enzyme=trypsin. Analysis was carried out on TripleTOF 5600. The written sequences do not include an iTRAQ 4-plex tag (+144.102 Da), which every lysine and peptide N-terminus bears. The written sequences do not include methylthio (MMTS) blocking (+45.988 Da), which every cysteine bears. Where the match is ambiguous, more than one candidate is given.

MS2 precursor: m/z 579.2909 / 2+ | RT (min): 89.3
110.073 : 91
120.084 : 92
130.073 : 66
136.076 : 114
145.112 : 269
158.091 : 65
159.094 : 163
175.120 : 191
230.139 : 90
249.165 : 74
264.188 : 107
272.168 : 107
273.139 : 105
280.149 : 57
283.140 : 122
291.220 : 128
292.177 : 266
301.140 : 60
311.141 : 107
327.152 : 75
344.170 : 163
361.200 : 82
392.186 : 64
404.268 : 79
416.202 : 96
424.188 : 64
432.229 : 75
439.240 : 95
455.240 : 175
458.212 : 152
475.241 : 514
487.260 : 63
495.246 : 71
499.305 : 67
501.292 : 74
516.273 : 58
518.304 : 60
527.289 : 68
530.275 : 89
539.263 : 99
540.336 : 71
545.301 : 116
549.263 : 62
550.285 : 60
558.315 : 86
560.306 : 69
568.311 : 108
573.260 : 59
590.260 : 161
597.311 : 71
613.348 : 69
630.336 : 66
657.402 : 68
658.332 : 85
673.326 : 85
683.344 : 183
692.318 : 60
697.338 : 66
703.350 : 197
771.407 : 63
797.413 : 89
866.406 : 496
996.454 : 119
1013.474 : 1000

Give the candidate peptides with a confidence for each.
FYIDNWR
Probability: 0.99

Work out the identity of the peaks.
136.076: immonium Y, 158.091: y1-NH3, 159.094: immonium W, 175.120: y1, 292.177: b1, 344.170: y2-NH3, 361.200: y2, 455.240: b2, 458.212: y3-NH3, 475.241: y3, 540.336: a3, 590.260: y4, 683.344: b4, 703.350: y5, 866.406: y6

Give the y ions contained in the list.
y1, y2, y3, y4, y5 and y6.

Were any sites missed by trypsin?
Zero missed sites.

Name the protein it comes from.
Glucose-6-phosphate 1-dehydrogenase (zwf, A0A2W1KKW3), residues 321 to 327.